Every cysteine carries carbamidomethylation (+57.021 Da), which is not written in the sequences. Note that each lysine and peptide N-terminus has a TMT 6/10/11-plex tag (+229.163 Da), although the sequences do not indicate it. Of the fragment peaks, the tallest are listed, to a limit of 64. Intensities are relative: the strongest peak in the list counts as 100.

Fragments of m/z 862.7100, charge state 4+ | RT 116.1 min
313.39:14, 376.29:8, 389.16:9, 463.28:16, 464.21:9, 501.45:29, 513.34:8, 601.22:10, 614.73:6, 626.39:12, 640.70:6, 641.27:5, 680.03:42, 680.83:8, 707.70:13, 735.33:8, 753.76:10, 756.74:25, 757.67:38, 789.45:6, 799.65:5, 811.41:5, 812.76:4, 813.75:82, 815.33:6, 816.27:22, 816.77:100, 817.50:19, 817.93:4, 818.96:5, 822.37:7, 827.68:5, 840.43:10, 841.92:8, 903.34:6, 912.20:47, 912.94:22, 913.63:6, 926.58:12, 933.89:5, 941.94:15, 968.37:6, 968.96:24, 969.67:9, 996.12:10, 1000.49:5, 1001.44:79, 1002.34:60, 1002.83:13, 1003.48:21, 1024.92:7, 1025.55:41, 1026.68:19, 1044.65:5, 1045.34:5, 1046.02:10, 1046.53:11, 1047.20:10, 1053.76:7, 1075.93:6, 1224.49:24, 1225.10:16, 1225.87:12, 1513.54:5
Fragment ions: b14 2+ = 813.75, y6 = 1001.44, y6 13C = 1002.34, y11 2+ = 912.20, y7 2+ = 680.03, b8 = 1025.55, y6 2+ = 501.45, b13 2+ = 756.74, b19 2+ = 1224.49, y12 2+ = 968.96, b8 13C = 1026.68, y2 = 463.28, b12 2+ = 707.70, y3 = 626.39, b7 = 926.58, b4 = 601.22, b18 2+ = 1046.02, y8 2+ = 753.76, y1 = 376.29, b8 2+ = 513.34, y4 = 789.45
Likeliest peptide: QAGDVILVDSADVLSDDFKPDYYSK, near certain
Modifications: only the fixed ones
Molecular formula: C147[13C]12H246N31[15N]3O50
Calculated monoisotopic mass: 3446.8066 Da
Precursor error: +1.3 ppm
Share of listed intensity explained: 53%
Bond coverage: 13 of 24
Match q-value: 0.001
Observed mass: 3446.811 Da
Residues whose order the peaks leave open: Q1-D4, V5-L7, D9-D12, S15-D17, P20-D21

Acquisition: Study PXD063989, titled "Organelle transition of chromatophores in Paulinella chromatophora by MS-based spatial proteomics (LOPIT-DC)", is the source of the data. In terms of species, the sample is from Paulinella chromatophora. Sample conditions: material: cells; channels: 10 differential centrifugation fractions plus whole cell lysate. Proteolysis was carried out with trypsin. These are CID spectra acquired on Orbitrap Fusion Lumos. MS2 resolution: low (0.5 m/z tolerance).